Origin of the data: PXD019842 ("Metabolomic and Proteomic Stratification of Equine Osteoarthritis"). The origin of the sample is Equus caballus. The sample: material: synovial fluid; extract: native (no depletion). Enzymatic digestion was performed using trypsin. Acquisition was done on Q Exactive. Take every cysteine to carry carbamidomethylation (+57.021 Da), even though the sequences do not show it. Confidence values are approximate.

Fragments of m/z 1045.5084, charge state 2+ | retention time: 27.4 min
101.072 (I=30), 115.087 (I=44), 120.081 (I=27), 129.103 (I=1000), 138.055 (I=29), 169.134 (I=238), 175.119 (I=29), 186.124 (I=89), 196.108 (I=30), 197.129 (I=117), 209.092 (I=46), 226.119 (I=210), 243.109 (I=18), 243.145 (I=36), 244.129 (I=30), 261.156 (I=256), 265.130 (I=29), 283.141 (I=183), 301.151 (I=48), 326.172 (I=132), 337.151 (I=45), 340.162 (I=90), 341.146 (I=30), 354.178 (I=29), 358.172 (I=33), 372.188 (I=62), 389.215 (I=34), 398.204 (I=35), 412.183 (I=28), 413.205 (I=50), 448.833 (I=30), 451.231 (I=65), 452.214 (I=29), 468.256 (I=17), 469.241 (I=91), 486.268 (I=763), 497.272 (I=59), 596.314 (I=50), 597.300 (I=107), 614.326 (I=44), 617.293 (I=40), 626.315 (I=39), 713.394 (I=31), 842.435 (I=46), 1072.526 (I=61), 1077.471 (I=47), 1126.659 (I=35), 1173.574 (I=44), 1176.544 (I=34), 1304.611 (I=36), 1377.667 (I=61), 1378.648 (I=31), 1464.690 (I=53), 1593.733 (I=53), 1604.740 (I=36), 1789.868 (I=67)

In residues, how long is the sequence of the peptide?
Its length is 19 residues.

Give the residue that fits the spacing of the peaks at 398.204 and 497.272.
Observed 99.068, residue mass 99.068, matched to valine (V).

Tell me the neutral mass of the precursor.
First m/z − 1.00728, then × 2: 2089.002 Da.

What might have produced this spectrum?
DGKPVESGFTTEEVQPQNK
Chance of being right: 99%

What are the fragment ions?
Imm-Q = 101.072, Imm-F = 120.081, y1-H2O = 129.103, internal-PV-CO = 169.134, internal-GK = 186.124, internal-PV = 197.129, internal-QP = 226.119, internal-QN = 243.109, y2-H2O = 243.145, y2-NH3 = 244.129, y2 = 261.156, b3-H2O = 283.141, b3 = 301.151, internal-PVE = 326.172, internal-PQN = 340.162, internal-QPQ = 354.178, y3-NH3 = 372.188, y3 = 389.215, b4 = 398.204, internal-PVES = 413.205, y4-H2O = 468.256, y4-NH3 = 469.241, y4 = 486.268, b5 = 497.272, y5-NH3 = 597.300, y5 = 614.326, internal-PVESGF = 617.293, b6 = 626.315, y6 = 713.394, y7 = 842.435, y9 = 1072.526, y10 = 1173.574, y12 = 1377.667, y13 = 1464.690, y14 = 1593.733, b15 = 1604.740, y16 = 1789.868

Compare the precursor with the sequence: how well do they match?
The calculated m/z equals 1045.5055; accordingly, the error equals +2.8 ppm.

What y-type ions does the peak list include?
y2, y3, y4, y5, y6, y7, y9, y10, y12, y13, y14 and y16.

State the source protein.
Ig mu chain C region (IGHM, A0A3Q2H908), residues 278 to 296.